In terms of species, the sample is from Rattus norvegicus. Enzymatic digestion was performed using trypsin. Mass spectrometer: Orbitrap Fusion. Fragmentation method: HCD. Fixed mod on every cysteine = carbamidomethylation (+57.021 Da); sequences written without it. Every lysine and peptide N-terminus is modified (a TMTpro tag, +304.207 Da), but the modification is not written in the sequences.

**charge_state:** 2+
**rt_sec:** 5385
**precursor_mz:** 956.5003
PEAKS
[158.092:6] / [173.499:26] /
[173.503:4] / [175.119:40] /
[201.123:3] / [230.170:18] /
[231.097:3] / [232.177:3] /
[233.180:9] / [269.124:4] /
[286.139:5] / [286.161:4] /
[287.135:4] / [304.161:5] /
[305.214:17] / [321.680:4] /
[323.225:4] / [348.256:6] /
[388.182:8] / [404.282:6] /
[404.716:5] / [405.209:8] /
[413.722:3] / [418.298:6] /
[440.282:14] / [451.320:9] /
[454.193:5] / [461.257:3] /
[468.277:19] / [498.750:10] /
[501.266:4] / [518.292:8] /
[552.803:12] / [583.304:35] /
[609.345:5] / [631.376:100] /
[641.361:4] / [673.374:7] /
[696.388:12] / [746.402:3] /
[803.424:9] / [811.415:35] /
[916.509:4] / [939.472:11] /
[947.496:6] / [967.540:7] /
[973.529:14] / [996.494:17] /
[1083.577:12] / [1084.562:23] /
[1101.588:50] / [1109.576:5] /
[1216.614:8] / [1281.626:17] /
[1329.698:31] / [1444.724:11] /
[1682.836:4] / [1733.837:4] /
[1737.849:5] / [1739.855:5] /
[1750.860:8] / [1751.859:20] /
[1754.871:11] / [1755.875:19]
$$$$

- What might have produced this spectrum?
  YDLDQGLGDLLTER
ID confidence: 99%

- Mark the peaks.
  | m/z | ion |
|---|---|
| 175.119 | y1 |
| 304.161 | y2 |
| 405.209 | y3 |
| 518.292 | y4 |
| 631.376 | y5 |
| 746.402 | y6 |
| 803.424 | y7 |
| 916.509 | y8 |
| 973.529 | y9 |
| 1101.588 | y10 |
| 1216.614 | y11 |
| 1329.698 | y12 |
| 1444.724 | y13 |
| 468.277 | b1 |
| 583.304 | b2 |
| 696.388 | b3 |
| 811.415 | b4 |
| 939.472 | b5 |
| 996.494 | b6 |
| 1109.576 | b7 |
| 1281.626 | b9 |
| 158.092 | y1-17 |
| 287.135 | y2-17 |
| 388.182 | y3-17 |
| 501.266 | y4-17 |
| 1083.577 | y10-18 |
| 1084.562 | y10-17 |
| 440.282 | a1 |
| 947.496 | precursor-18(2+) |
| 231.097 | internal-TE |
| 286.139 | internal-LGD |
| 305.214 | whole tag |

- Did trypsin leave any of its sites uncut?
  No site was missed.

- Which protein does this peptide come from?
  E3 ubiquitin protein ligase (Rnf20, D3ZYQ9), residues 111 to 124 (other genes whose proteins hold it: 1).

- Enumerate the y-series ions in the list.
  y1, y2, y3, y4, y5, y6, y7, y8, y9, y10, y11, y12 and y13.